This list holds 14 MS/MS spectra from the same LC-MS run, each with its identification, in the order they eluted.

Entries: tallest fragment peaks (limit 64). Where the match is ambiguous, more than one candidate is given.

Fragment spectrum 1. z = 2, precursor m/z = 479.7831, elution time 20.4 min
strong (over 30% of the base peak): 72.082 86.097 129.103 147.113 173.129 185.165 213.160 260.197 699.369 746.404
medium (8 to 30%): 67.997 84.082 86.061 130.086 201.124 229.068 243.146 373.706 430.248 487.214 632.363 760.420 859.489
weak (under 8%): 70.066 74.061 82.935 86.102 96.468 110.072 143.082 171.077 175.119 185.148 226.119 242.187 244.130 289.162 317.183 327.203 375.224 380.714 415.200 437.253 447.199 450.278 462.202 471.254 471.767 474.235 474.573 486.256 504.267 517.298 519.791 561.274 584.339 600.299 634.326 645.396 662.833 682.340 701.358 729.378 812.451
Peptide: VINKEDIK
How sure: 0.99
Precursor error: +2.2 ppm | Protein's organism: Pristionchus pacificus
Assigned peaks: {"V immonium": 72.082, "K-NH3 immonium": 84.082, "L/I immonium": 86.097, "y1-H2O": 129.103, "y1-NH3": 130.086, "y1": 147.113, "a2": 185.165, "b2": 213.160, "y2-H2O": 242.187, "NK internal": 243.146, "y2": 260.197, "b3": 327.203, "y6²⁺": 373.706, "y3": 375.224, "y7²⁺": 430.248, "y4-H2O": 486.256, "NKED internal": 487.214, "y4": 504.267, "b5": 584.339, "y5": 632.363, "b6-NH3": 682.340, "b6": 699.369, "y6-NH3": 729.378, "y6": 746.404, "b7": 812.451, "y7": 859.489}

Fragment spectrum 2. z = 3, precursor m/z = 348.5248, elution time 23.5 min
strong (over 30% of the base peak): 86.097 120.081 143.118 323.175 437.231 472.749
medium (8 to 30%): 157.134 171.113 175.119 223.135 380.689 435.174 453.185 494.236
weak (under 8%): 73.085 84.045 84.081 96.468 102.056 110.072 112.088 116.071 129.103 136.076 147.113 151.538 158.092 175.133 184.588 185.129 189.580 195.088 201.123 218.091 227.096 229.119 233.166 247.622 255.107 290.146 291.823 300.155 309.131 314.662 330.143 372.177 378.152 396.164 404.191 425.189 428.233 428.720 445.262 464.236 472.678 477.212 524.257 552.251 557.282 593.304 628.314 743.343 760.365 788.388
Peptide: VALDAENRR
How sure: 0.99
Precursor error: +0.6 ppm | Protein's organism: Pristionchus pacificus
Assigned peaks: {"E-H2O immonium": 84.045, "L/I immonium": 86.097, "E immonium": 102.056, "R-NH3 immonium": 112.088, "a2": 143.118, "AL-CO internal": 157.134, "y1-NH3": 158.092, "b2": 171.113, "y1": 175.119, "AL internal": 185.129, "LD-CO internal": 201.123, "y3²⁺": 223.135, "LD internal": 229.119, "y7³⁺": 291.823, "ALD internal": 300.155, "y5-NH3²⁺": 314.662, "y5²⁺": 323.175, "y6-NH3²⁺": 372.177, "y6²⁺": 380.689, "y3-NH3": 428.233, "y7-NH3²⁺": 428.720, "y7²⁺": 437.231, "y3": 445.262, "y8-NH3²⁺": 464.236, "y8²⁺": 472.749, "y4-NH3": 557.282, "y5-NH3": 628.314, "y6-NH3": 743.343, "y6": 760.365}
Another precursor seems to contribute: HGNSGVFGDR [z=3] - b2 195.088, y2 290.146, b3 309.131, b4 396.164, b5 453.185, y4 494.236, b6 552.251, y5 593.304

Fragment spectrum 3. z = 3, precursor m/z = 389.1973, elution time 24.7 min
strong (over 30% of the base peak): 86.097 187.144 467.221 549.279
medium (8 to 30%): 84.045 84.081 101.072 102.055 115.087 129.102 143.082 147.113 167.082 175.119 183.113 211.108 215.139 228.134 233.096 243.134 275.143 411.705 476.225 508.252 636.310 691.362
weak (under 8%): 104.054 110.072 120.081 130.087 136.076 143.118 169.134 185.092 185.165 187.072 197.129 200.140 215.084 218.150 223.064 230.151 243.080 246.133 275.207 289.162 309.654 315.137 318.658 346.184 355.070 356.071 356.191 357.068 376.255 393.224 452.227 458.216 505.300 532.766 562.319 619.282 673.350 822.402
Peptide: TLEMGEETKK
How sure: 0.99
Precursor error: +0.4 ppm | Protein's organism: Pristionchus pacificus
Assigned peaks: {"E-H2O immonium": 84.045, "K-NH3 immonium": 84.081, "L/I immonium": 86.097, "E immonium": 102.055, "M immonium": 104.054, "y1-H2O": 129.102, "y1-NH3": 130.087, "y1": 147.113, "GE internal": 187.072, "a2": 187.144, "b2-H2O": 197.129, "b2": 215.139, "TK internal": 230.151, "LE internal": 243.134, "y2": 275.207, "y6²⁺": 346.184, "y3": 376.255, "y7²⁺": 411.705, "y8-H2O²⁺": 467.221, "y8²⁺": 476.225, "y4": 505.300, "y9²⁺": 532.766, "y6-H2O": 673.350, "y6": 691.362, "y7": 822.402}

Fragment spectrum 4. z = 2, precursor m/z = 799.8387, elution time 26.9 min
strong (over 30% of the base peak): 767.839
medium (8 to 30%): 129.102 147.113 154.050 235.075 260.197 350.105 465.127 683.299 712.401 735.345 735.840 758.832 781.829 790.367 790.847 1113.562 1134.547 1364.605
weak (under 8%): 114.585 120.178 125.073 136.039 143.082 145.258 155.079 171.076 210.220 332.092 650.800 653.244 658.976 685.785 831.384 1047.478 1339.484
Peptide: SM(ox)DDSSTM(ox)HESVLK
How sure: 0.90
Precursor error: +1.8 ppm | Protein's organism: Pristionchus pacificus
Assigned peaks: {"y1-H2O": 129.102, "y1": 147.113, "b2-CH4SO": 171.076, "b2": 235.075, "y2": 260.197, "b3-H2O": 332.092, "b3": 350.105, "b4": 465.127, "y6": 712.401, "p-CH4SO²⁺": 767.839, "y10": 1134.547, "b12": 1339.484, "y12": 1364.605}

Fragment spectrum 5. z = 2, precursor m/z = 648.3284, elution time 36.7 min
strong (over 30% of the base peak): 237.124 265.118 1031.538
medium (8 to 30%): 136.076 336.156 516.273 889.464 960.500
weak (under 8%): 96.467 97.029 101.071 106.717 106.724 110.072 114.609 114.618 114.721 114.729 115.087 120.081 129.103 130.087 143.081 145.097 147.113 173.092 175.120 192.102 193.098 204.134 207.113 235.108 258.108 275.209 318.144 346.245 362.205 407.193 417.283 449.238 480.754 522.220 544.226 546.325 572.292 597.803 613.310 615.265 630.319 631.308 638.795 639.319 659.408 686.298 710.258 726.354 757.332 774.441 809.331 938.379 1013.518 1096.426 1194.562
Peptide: TYAADDLEAAKK
How sure: 0.99
Precursor error: +1.4 ppm | Protein's organism: Pristionchus pacificus
Assigned peaks: {"AA-CO internal": 115.087, "y1-H2O": 129.103, "y1-NH3": 130.087, "Y immonium": 136.076, "AA internal": 143.081, "y1": 147.113, "YA-CO internal": 207.113, "YA internal": 235.108, "a2": 237.124, "AAD internal": 258.108, "b2": 265.118, "y2": 275.209, "b3-H2O": 318.144, "b3": 336.156, "y3": 346.245, "b4": 407.193, "y4": 417.283, "y9²⁺": 480.754, "y10²⁺": 516.273, "b5": 522.220, "y5": 546.325, "y11²⁺": 597.803, "p-H2O²⁺": 639.319, "y6": 659.408, "y7": 774.441, "y8": 889.464, "y9": 960.500, "y10-H2O": 1013.518, "y10": 1031.538}

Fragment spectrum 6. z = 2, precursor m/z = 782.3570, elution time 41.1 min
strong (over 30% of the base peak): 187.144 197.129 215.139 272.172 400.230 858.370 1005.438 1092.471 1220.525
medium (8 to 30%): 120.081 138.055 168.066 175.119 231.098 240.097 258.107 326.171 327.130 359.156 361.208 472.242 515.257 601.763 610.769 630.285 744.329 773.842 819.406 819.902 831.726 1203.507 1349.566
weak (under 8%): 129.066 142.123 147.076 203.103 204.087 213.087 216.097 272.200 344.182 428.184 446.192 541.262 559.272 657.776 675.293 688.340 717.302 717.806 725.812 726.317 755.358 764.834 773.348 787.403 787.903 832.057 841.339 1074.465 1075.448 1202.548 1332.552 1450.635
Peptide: ITEQSFNNDDQPR
How sure: 0.99
Precursor error: +2.1 ppm | Protein's organism: Pristionchus pacificus
Assigned peaks: {"F immonium": 120.081, "y1": 175.119, "a2": 187.144, "b2-H2O": 197.129, "TE-CO internal": 203.103, "TE-H2O internal": 213.087, "b2": 215.139, "QS internal": 216.097, "TE internal": 231.098, "EQ-H2O internal": 240.097, "EQ internal": 258.107, "y2": 272.172, "b3-H2O": 326.171, "b3": 344.182, "TEQ internal": 359.156, "y3": 400.230, "b4": 472.242, "y4": 515.257, "b5-H2O": 541.262, "b5": 559.272, "y10-H2O²⁺": 601.763, "y10²⁺": 610.769, "y5": 630.285, "y11²⁺": 675.293, "y12-NH3²⁺": 717.302, "y12-NH3²⁺ 13C": 717.806, "y12²⁺": 725.812, "y6-H2O": 726.317, "y6": 744.329, "p-H2O²⁺": 773.348, "p-NH3²⁺": 773.842, "y7-NH3": 841.339, "y7": 858.370, "y8": 1005.438, "y9-H2O": 1074.465, "y9-NH3": 1075.448, "y9": 1092.471, "y10-NH3": 1203.507, "y10": 1220.525, "y11-NH3": 1332.552, "y11": 1349.566}

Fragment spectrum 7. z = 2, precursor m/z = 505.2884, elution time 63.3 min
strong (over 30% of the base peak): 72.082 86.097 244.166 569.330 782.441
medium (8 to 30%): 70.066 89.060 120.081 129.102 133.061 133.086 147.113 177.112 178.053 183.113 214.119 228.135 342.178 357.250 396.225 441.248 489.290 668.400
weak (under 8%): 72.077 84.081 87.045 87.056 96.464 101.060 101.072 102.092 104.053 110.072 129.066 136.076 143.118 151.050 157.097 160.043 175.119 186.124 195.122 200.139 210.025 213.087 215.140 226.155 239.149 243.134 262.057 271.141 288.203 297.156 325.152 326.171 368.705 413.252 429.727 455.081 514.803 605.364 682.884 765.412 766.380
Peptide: AGVNVPDLPK
How sure: 0.99
Precursor error: +1.8 ppm | Protein's organism: Pristionchus pacificus
Assigned peaks: {"P immonium": 70.066, "V immonium": 72.082, "K-NH3 immonium": 84.081, "L/I immonium": 86.097, "N immonium": 87.056, "a2": 101.072, "b2": 129.066, "y1-H2O": 129.102, "y1": 147.113, "GV internal": 157.097, "VN-CO internal": 186.124, "a3": 200.139, "PD internal": 213.087, "VN internal": 214.119, "y2-H2O": 226.155, "b3": 228.135, "y2": 244.166, "GVN internal": 271.141, "b4-NH3": 325.152, "PDL internal": 326.171, "b4": 342.178, "y3": 357.250, "a5": 413.252, "b5": 441.248, "y5": 569.330, "y6": 668.400, "y7-NH3": 765.412, "y7": 782.441}

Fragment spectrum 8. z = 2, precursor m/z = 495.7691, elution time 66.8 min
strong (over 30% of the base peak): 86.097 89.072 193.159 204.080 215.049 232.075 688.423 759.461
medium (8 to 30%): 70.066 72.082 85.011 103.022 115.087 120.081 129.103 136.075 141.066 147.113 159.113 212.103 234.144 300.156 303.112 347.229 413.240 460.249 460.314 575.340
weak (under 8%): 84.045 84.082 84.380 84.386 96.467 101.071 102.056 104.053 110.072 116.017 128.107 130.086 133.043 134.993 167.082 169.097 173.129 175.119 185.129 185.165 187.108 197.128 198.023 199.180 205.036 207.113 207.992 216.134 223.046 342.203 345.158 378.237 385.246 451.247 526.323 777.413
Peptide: AC(cam)AIDILSK
How sure: 0.99
Precursor error: +2.1 ppm | Protein's organism: Pristionchus pacificus
Assigned peaks: {"K-NH3 immonium": 84.082, "L/I immonium": 86.097, "y1-H2O": 129.103, "y1-NH3": 130.086, "C(cam) immonium": 133.043, "y1": 147.113, "AI internal": 185.129, "a2": 204.080, "y2-H2O": 216.134, "b2": 232.075, "y2": 234.144, "AID internal": 300.156, "b3": 303.112, "IDI internal": 342.203, "C(cam)AI internal": 345.158, "y3": 347.229, "AIDI internal": 413.240, "y8-H2O²⁺": 451.247, "y8²⁺": 460.249, "y4": 460.314, "y5": 575.340, "y6": 688.423, "y7": 759.461}

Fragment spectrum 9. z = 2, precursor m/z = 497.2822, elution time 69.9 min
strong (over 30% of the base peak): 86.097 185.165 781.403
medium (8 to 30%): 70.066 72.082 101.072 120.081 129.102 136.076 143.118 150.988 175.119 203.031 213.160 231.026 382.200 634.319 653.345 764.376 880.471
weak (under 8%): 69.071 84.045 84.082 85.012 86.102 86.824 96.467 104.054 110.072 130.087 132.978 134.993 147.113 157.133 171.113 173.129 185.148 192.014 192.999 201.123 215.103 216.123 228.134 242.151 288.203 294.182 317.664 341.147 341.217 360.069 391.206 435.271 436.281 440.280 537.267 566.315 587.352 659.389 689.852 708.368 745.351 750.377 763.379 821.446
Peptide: IVQSMFLR
How sure: 0.99
Precursor error: +2.1 ppm | Protein's organism: Pristionchus pacificus
Assigned peaks: {"V immonium": 72.082, "Q-NH3 immonium": 84.045, "L/I immonium": 86.097, "Q immonium": 101.072, "M immonium": 104.054, "F immonium": 120.081, "y1": 175.119, "a2": 185.165, "b2": 213.160, "VQ internal": 228.134, "y2": 288.203, "b3": 341.217, "y6-H2O²⁺": 382.200, "y6²⁺": 391.206, "y3": 435.271, "y4": 566.315, "y5": 653.345, "y6-NH3": 764.376, "y6": 781.403, "y7": 880.471}

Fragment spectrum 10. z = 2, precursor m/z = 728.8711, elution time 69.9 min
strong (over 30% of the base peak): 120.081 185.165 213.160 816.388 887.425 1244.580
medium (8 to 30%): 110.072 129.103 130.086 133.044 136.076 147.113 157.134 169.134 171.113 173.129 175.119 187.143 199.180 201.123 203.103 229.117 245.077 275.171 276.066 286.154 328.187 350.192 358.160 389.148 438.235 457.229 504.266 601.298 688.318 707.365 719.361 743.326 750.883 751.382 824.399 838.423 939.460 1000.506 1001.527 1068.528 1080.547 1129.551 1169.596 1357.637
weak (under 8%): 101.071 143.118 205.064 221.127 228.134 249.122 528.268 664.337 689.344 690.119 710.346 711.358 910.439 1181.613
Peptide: VLDELANTYYQK
How sure: 0.99
Precursor error: +2.1 ppm | Protein's organism: Pristionchus pacificus
Assigned peaks: {"Q immonium": 101.071, "y1-H2O": 129.103, "y1-NH3": 130.086, "Y immonium": 136.076, "y1": 147.113, "a2": 185.165, "LD-CO internal": 201.123, "b2": 213.160, "LD internal": 229.117, "DE internal": 245.077, "y2": 275.171, "b3": 328.187, "LDE internal": 358.160, "y3": 438.235, "b4": 457.229, "y4": 601.298, "y6": 816.388, "b8-H2O": 838.423, "y7": 887.425, "y8": 1000.506, "y9": 1129.551, "y10": 1244.580}

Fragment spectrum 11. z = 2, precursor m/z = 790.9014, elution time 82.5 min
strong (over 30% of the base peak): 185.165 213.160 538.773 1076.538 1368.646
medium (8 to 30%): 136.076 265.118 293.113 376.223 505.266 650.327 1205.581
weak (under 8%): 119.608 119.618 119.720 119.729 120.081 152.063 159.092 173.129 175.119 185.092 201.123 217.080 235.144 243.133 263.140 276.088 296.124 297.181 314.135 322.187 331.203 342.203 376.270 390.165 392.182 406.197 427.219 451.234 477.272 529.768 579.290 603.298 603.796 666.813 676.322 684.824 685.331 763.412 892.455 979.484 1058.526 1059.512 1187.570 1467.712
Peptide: IVYEPSELAQEFR
How sure: 0.99
Precursor error: +0.0 ppm | Protein's organism: Pristionchus pacificus
Assigned peaks: {"F immonium": 120.081, "Y immonium": 136.076, "y1": 175.119, "PS internal": 185.092, "a2": 185.165, "b2": 213.160, "SE internal": 217.080, "VY-CO internal": 235.144, "EL internal": 243.133, "VY internal": 263.140, "YE-CO internal": 265.118, "YE internal": 293.113, "EPS-H2O internal": 296.124, "EPS internal": 314.135, "y2": 322.187, "b3": 376.223, "YEP internal": 390.165, "VYE internal": 392.182, "PSEL internal": 427.219, "y3": 451.234, "a4": 477.272, "b4": 505.266, "y9-H2O²⁺": 529.768, "y9²⁺": 538.773, "y4": 579.290, "y10²⁺": 603.298, "y10²⁺ 13C": 603.796, "y5": 650.327, "y11²⁺": 684.824, "y11²⁺ 13C": 685.331, "y6": 763.412, "y7": 892.455, "y8": 979.484, "y9-H2O": 1058.526, "y9-NH3": 1059.512, "y9": 1076.538, "y10-H2O": 1187.570, "y10": 1205.581, "y11": 1368.646, "y12": 1467.712}

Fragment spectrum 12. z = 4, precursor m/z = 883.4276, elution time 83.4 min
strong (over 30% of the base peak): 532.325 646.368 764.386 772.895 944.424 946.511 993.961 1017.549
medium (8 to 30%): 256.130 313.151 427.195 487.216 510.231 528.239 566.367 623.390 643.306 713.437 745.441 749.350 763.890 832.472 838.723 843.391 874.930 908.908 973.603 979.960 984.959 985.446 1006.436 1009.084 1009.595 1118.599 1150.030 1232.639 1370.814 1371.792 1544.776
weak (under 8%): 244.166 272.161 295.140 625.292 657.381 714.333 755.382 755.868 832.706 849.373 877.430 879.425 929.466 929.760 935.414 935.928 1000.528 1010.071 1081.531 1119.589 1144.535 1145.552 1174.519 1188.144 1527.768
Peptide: KNEDGVAEYKDFTFGDAVPSQNTANSVNPFLR
How sure: 0.99
Precursor error: +1.8 ppm | Protein's organism: Pristionchus pacificus
Assigned peaks: {"b6-H2O²⁺": 313.151, "PSQN internal": 427.195, "b4": 487.216, "PSQNT internal": 528.239, "y4": 532.325, "b11²⁺": 625.292, "b6": 643.306, "y5": 646.368, "y6": 745.441, "b13²⁺": 749.350, "y14-H2O²⁺": 763.890, "y14-NH3²⁺": 764.386, "y14²⁺": 772.895, "y7": 832.472, "b23³⁺": 838.723, "b8": 843.391, "b16²⁺": 908.908, "b17-H2O²⁺": 935.414, "b17²⁺": 944.424, "y8": 946.511, "b18-H2O²⁺": 984.959, "b18-NH3²⁺": 985.446, "b18²⁺": 993.961, "y9-NH3": 1000.528, "y9": 1017.549, "y10": 1118.599, "b21²⁺": 1150.030, "y11": 1232.639, "y14-NH3": 1527.768, "y14": 1544.776}

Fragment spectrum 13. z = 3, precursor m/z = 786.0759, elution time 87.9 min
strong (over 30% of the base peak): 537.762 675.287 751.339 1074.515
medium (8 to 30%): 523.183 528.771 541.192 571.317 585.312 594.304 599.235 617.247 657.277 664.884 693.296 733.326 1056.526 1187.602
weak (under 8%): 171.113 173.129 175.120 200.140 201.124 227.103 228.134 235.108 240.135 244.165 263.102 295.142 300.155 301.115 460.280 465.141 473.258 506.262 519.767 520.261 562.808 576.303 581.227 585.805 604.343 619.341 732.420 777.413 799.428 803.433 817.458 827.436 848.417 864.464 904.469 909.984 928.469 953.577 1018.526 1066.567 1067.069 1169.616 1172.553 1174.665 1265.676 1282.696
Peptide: QKDQSLVEQLLPEC(cam)LDALEK
How sure: 0.90
Precursor error: +2.8 ppm | Protein's organism: Pristionchus pacificus
Assigned peaks: {"b2-NH3": 240.135, "LDA internal": 300.155, "y4": 460.280, "b9-H2O²⁺": 519.767, "b9-NH3²⁺": 520.261, "b9²⁺": 528.771, "y9²⁺": 537.762, "b10-H2O²⁺": 576.303, "b10²⁺": 585.312, "y10²⁺": 594.304, "b7": 799.428, "y7": 848.417, "b8": 928.469, "b9": 1056.526, "y9": 1074.515, "b10": 1169.616, "y10": 1187.602, "b11-NH3": 1265.676, "b11": 1282.696}

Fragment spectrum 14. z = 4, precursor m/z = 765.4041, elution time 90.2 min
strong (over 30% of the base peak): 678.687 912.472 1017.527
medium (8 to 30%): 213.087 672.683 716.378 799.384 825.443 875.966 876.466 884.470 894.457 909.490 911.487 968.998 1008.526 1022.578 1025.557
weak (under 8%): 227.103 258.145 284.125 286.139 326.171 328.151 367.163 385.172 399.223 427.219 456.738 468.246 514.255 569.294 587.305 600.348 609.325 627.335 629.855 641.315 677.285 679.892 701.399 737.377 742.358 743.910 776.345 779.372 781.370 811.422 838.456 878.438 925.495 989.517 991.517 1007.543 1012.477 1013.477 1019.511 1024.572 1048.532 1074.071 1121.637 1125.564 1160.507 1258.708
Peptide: TPEVSLDGLLPDATYEVHVIAHTSLAGPR
How sure: 0.98
Precursor error: +3.3 ppm | Protein's organism: Pristionchus pacificus
Assigned peaks: {"PD internal": 213.087, "PE internal": 227.103, "PDA internal": 284.125, "LDG internal": 286.139, "PEV internal": 326.171, "b3": 328.151, "PDAT internal": 385.172, "a4": 399.223, "b4": 427.219, "b5": 514.255, "y6": 600.348, "b6-H2O": 609.325, "b6": 627.335, "y12²⁺": 629.855, "PEVSLD internal": 641.315, "y19³⁺": 678.687, "y7": 701.399, "y20³⁺": 716.378, "b7": 742.358, "y14²⁺": 743.910, "b8-H2O": 781.370, "b8": 799.384, "y23³⁺": 811.422, "y15²⁺": 825.443, "y8": 838.456, "y16²⁺": 875.966, "y16²⁺ 13C": 876.466, "a9": 884.470, "b9-H2O": 894.457, "y9": 909.490, "y17²⁺": 911.487, "b9": 912.472, "y18²⁺": 968.998, "b10-H2O": 1007.543, "y19-H2O²⁺": 1008.526, "y19²⁺": 1017.527, "y10": 1022.578, "b10": 1025.557, "y20²⁺": 1074.071, "y11": 1121.637, "y12": 1258.708}

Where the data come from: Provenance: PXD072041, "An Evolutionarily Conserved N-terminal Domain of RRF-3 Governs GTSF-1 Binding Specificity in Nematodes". The study's record names Caenorhabditis briggsae and Pristionchus pacificus. Sample details: material: whole animals (gravid adults); genotype: wild type; treatment: IgG control (rabbit IgG); time: adult; extract: immunoprecipitation. Peptides were produced with trypsin as the protease. MS/MS on Q Exactive Plus, fragmentation by HCD.